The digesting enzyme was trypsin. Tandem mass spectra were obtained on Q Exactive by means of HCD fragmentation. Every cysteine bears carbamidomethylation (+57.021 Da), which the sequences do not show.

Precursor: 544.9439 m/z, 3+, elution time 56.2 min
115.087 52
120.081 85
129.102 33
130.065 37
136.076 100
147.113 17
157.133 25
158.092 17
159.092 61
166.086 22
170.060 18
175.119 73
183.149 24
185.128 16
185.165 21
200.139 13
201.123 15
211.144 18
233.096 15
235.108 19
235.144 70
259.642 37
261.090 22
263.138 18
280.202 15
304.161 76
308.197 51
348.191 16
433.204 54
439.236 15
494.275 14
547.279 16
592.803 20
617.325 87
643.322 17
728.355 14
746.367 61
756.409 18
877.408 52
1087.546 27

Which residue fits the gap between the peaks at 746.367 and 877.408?
Between the peaks lies a gap of 131.041, matching methionine (M), for which the residue mass is 131.040.

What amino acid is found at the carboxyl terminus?
Arginine [R].

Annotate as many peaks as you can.
136.076 -> imm Y; 617.325 -> y5; 304.161 -> y2; 175.119 -> y1; 235.144 -> a2; 746.367 -> y6; 159.092 -> imm W; 433.204 -> y3; 877.408 -> y7; 308.197 -> internal-PPI; 157.133 -> internal-AI-CO; 183.149 -> internal-PI-CO; 261.090 -> internal-ME; 592.803 -> y10++; 263.138 -> b2; 756.409 -> b6; 211.144 -> internal-PI; 643.322 -> b5; 158.092 -> y1-NH3; 185.128 -> internal-AI; 439.236 -> internal-PPIM; 233.096 -> internal-ME-CO; 728.355 -> y6-H2O; 494.275 -> internal-WPPI

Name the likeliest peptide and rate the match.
{"YVWPPIMEAIEER": 0.99}

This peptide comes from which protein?
ATP synthase subunit b (atpF, B6EHU1), residues 24 to 36.

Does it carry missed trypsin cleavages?
No missed sites.

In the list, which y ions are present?
y1, y2, y3, y5, y6, y7 and y10.

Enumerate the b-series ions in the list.
b2, b5 and b6.